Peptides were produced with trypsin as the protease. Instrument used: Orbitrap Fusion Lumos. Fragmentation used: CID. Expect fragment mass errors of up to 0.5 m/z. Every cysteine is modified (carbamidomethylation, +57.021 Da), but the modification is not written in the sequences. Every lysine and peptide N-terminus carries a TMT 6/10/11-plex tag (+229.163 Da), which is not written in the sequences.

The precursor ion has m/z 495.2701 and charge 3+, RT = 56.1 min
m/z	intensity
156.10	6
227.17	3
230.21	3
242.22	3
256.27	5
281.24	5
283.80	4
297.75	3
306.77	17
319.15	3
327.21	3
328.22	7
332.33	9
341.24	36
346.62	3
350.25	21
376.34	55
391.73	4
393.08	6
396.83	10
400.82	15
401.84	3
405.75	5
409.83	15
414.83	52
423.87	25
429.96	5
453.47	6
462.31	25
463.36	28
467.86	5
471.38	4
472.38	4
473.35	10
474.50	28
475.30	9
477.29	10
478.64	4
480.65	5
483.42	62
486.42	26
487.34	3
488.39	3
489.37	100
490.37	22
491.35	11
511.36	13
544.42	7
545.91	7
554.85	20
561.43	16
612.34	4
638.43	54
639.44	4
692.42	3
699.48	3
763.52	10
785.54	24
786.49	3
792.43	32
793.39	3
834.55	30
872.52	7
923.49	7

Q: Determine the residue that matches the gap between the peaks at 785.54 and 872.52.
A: Taking the difference yields 86.98, in agreement with serine (S), residue mass 87.03.

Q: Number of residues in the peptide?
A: Its length is 9 residues.

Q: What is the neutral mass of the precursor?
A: 1482.788 Da, from (m/z − 1.00728) × 3.

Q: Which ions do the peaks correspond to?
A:
mz,ion
376.34,y1
491.35,y2
638.43,y3
785.54,y4
872.52,y5
511.36,b3
256.27,b3^2+
612.34,b4
306.77,b4^2+
699.48,b5
350.25,b5^2+
423.87,b6^2+
554.85,b8^2+
473.35,y2-H2O
341.24,b5-H2O^2+
414.83,b6-H2O^2+
483.42,a3
489.37,precursor-H2O^3+
639.44,y3 13C
786.49,y4 13C

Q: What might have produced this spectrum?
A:
#1 SGHTSFFDK (very high, 99%)

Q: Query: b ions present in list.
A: b3, b4, b5, b6 and b8.

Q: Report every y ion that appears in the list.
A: y1, y2, y3, y4 and y5.

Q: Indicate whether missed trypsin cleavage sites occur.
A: Zero.

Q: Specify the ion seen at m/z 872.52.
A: What appears at m/z 872.52 is y5, namely the last 5 residues (SFFDK), charge 1+.